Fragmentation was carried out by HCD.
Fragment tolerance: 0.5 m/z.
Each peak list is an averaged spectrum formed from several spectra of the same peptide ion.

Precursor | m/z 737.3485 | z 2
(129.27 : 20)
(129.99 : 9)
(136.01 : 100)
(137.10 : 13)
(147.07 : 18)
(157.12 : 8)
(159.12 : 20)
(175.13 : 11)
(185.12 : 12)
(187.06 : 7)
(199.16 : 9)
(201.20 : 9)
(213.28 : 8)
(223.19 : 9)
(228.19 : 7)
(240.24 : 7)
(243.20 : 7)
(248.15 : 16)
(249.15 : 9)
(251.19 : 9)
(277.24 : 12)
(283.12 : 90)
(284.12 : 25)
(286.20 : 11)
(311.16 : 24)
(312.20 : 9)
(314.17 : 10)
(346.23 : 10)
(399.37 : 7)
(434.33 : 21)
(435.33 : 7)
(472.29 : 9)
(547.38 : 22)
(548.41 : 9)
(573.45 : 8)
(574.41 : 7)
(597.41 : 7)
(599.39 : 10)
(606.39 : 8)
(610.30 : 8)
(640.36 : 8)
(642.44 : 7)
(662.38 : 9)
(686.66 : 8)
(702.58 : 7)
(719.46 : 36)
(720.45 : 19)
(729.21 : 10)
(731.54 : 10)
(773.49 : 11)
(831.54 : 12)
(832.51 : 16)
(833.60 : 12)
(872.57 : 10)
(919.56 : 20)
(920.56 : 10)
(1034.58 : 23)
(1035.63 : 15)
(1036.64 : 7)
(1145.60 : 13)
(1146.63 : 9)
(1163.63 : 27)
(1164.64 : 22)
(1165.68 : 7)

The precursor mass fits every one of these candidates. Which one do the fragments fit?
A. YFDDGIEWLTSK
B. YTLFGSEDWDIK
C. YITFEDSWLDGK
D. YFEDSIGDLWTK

Option: D; peptide: YFEDSIGDLWTK.

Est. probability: 99%
Annotation: 147.07 (y1) | 159.12 (imm(W)) | 248.15 (y2) | 283.12 (a2) | 311.16 (b2) | 434.33 (y3) | 435.33 (y3 M+1) | 547.38 (y4) | 548.41 (y4 M+1) | 573.45 (y10-H2O^2) | 642.44 (b5) | 662.38 (y5) | 719.46 (y6) | 720.45 (y6 M+1) | 832.51 (y7) | 919.56 (y8) | 920.56 (y8 M+1) | 1034.58 (y9) | 1035.63 (y9 M+1) | 1145.60 (y10-H2O) | 1163.63 (y10) | 1164.64 (y10 M+1)